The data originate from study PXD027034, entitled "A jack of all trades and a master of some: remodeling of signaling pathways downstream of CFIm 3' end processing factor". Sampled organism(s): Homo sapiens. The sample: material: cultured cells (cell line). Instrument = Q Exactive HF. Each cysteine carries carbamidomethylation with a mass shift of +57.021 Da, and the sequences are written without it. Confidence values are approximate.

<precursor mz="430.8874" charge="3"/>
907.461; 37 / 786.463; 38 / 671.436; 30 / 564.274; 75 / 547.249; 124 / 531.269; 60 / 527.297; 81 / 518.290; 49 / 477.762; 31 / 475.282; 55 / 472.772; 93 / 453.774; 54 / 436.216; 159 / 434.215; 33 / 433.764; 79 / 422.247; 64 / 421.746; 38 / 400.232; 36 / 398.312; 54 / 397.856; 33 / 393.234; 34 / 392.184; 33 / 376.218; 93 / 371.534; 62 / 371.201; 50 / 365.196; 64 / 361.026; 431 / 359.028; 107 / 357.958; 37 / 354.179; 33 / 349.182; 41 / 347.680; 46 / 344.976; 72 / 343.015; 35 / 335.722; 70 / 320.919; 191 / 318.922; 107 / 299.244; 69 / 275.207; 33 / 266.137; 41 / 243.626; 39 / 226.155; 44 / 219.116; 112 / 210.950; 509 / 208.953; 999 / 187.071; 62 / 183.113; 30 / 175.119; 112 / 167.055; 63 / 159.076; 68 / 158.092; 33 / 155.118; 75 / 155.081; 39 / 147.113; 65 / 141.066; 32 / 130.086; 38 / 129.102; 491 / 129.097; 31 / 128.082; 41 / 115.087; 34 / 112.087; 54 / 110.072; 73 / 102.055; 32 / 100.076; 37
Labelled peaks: -
Suggested sequence: no reliable match
Neutral mass: 1289.640 Da